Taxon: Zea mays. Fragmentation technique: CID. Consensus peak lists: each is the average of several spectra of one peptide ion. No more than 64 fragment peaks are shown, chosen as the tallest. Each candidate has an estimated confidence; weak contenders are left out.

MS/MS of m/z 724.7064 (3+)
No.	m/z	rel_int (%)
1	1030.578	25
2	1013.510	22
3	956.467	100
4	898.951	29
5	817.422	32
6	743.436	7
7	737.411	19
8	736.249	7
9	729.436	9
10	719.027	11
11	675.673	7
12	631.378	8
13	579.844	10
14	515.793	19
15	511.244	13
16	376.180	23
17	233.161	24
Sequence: FLDYC[Carbamidomethyl]DSLKPGFVALLN[Deamidated]AK, 90%
Elemental formula: C101H154N22O29S
Calculated monoisotopic mass: 2171.0973 Da
Intensity explained: 84%
Stretches of unproven order: D6-L8, P10-F12, V13-K19
Assignments: 233.161 (a2), 376.180 (b3), 515.793 (y10++), 579.844 (y11++), 675.673 (y18+++), 719.027 (p-NH3+++), 729.436 (y7), 737.411 (y14++), 817.422 (y15++), 898.951 (y16++), 956.467 (y17++), 1030.578 (y10)